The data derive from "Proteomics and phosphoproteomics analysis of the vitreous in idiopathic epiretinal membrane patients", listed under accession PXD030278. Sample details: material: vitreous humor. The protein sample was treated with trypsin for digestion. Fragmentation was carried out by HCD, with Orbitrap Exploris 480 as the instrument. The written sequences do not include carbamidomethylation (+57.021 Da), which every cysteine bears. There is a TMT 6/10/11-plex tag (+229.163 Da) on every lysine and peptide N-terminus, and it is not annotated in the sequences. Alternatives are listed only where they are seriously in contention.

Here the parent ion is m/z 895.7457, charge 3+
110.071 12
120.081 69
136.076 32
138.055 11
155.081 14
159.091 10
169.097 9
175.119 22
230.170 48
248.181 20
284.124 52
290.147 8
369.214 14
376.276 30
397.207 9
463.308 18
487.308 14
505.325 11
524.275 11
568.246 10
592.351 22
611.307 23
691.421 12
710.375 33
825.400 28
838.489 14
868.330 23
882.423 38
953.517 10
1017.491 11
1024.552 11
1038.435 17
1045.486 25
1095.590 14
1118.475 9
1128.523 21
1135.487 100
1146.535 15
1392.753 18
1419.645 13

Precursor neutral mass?
2684.215 Da, calculated as (m/z − 1.00728) × 3.

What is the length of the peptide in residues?
The peptide has 22 residues.

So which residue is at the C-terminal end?
Arginine (R).

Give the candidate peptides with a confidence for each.
MYSVN[Deamidated]GYTFGSLPGLSMCAEDR (0.99)

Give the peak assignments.
1135.487 → y10+
120.081 → Imm-F
230.170 → tag ion
882.423 → b6+
710.375 → b4+
136.076 → Imm-Y
825.400 → b5+
1045.486 → b7+
611.307 → b3+
868.330 → y7+
175.119 → y1+
1128.523 → b8-H2O+
1038.435 → y9+
1146.535 → b8+
155.081 → int PG
1419.645 → b11-H2O+
1017.491 → a7+
524.275 → b2+
568.246 → y10++
290.147 → y2+

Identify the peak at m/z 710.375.
Identity of m/z 710.375: b4+ - the first 4 residues (MYSV), charge 1+.

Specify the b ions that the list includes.
b2, b3, b4, b5, b6, b7 and b8.

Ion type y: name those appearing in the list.
y1, y2, y7, y9 and y10.